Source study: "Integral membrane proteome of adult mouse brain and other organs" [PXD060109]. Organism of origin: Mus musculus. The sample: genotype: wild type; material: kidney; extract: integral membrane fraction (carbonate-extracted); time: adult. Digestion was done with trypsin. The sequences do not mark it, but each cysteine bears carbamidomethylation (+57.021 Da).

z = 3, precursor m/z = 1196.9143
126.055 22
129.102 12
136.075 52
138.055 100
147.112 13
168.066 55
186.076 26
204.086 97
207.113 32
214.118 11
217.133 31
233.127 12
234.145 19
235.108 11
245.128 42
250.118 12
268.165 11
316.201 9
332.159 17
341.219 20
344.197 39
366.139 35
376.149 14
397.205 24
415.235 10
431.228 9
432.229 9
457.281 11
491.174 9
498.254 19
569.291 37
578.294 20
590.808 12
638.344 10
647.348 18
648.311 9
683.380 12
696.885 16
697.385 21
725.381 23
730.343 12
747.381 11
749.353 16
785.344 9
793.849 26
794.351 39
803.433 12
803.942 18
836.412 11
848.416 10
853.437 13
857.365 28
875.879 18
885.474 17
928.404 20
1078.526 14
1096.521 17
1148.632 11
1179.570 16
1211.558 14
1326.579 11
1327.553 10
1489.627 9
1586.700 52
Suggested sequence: AYPFVLSANLHGGSLVVNYPYDDNEQGVATYSK [strong, 90%]
Mods: none; Chemical formula: C163H238N40O52; Error: +0.1 ppm; Share of listed intensity explained: 41%; Bond coverage: 15 of 32; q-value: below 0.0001; From protein: Carboxypeptidase D (Cpd, O89001); Organism: Mus musculus; Observed mass: 3587.721 Da
Fragment matches:
m/z 147.112: y1
m/z 234.145: y2
m/z 397.205: y3
m/z 498.254: y4
m/z 569.291: y5
m/z 725.381: y7
m/z 853.437: y8
m/z 1096.521: y10
m/z 1211.558: y11
m/z 1326.579: y12
m/z 1489.627: y13
m/z 1586.700: y14
m/z 793.849: y14^2
m/z 235.108: b2
m/z 332.159: b3
m/z 578.294: b5
m/z 129.102: y1-H2O
m/z 836.412: y8-NH3
m/z 1078.526: y10-H2O
m/z 785.344: y14-NH3^2
m/z 207.113: a2
m/z 344.197: internal PFV
m/z 376.149: internal PYD
m/z 457.281: internal PFVL
m/z 491.174: internal PYDD
m/z 136.075: immonium Y
m/z 794.351: y14^2 iso1